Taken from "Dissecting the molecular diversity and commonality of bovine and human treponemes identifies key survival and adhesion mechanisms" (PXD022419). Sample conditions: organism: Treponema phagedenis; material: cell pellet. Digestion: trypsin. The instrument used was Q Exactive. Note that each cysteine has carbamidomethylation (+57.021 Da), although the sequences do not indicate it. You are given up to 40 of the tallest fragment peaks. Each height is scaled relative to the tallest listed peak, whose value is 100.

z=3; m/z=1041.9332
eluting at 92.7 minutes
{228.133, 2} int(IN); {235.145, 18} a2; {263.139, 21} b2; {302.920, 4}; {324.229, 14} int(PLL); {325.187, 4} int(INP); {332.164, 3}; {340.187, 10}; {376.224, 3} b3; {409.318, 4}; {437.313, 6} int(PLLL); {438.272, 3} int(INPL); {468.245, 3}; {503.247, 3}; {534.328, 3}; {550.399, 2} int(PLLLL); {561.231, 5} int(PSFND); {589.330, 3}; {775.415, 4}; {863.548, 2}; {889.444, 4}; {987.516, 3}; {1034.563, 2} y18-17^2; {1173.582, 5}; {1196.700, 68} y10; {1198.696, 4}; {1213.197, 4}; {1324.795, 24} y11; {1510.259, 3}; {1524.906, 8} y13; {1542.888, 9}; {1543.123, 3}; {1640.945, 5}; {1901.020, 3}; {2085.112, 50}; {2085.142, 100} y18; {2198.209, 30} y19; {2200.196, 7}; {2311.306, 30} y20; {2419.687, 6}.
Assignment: VYINPLLLLPSFNDTVKPTIQNILLER
Conf.: good, 90%
Monoisotopic mass: 3122.7744 Da
Share of listed intensity explained: 70%
Residues the ladder does not order: V1-Y2, N4-L7, P10-D14, T15-V16, P18-R27